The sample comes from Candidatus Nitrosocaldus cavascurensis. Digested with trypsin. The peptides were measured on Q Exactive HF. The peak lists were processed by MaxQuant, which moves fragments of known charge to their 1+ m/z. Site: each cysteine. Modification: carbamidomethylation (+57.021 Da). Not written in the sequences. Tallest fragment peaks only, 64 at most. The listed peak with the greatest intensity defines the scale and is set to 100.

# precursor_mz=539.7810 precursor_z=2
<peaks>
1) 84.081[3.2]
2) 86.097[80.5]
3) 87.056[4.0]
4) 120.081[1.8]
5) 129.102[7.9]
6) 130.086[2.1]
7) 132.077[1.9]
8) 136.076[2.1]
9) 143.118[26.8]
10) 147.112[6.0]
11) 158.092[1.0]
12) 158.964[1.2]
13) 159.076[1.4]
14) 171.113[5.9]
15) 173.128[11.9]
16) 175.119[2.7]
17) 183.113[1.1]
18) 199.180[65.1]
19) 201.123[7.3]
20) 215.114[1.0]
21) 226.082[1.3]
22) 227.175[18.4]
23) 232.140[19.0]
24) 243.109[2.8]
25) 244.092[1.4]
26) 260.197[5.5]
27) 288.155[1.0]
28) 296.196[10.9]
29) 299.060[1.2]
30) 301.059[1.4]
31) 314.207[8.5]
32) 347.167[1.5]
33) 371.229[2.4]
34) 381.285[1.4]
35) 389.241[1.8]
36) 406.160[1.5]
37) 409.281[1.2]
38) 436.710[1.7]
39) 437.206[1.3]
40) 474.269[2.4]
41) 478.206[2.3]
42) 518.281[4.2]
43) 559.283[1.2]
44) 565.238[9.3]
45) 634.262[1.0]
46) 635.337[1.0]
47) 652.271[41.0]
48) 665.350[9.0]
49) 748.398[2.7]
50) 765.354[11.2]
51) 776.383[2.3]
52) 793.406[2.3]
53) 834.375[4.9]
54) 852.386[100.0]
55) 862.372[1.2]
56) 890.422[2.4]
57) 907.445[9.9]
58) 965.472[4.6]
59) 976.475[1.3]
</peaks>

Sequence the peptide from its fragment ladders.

From precursor m/z 539.7810 and charge 2+, the neutral mass comes to 1077.547 Da.

In the y series, reading runs from the C-terminus and begins at water plus a proton (19.018):
y1 175.119: +156.101 = R
y2 232.140: +57.021 = G
y3 347.167: +115.027 = D
y4 478.206: +131.039 = M
y5 565.238: +87.032 = S
y6 652.271: +87.033 = S
y7 765.354: +113.083 = L/I
y8 852.386: +87.032 = S
y9 965.472: +113.086 = L/I
What remains between the final y ion and the whole peptide (MH+)? 113.08 = L/I

b fragments, read from the N-terminus, starting with one proton (1.007):
b2 227.175: +226.168 = a mass that would fit L/I + L/I
b3 314.207: +87.032 = S

LISISSMDGR, calculated mass 1077.549 Da, is the peptide that was matched. The steps do not tell L from I, so the letters chosen there are not shown by the ladders.

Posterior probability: 0.99
Peak identities:
175.119: y1
232.140: y2
347.167: y3
478.206: y4
565.238: y5
652.271: y6
765.354: y7
852.386: y8
965.472: y9
227.175: b2
314.207: b3
158.092: y1-NH3
215.114: y2-NH3
634.262: y6-H2O
834.375: y8-H2O
296.196: b3-H2O
409.281: b4-H2O
199.180: a2
173.128: int. IS-CO
183.113: int. IS-H2O
201.123: int. IS
288.155: int. SIS
86.097: immonium L/I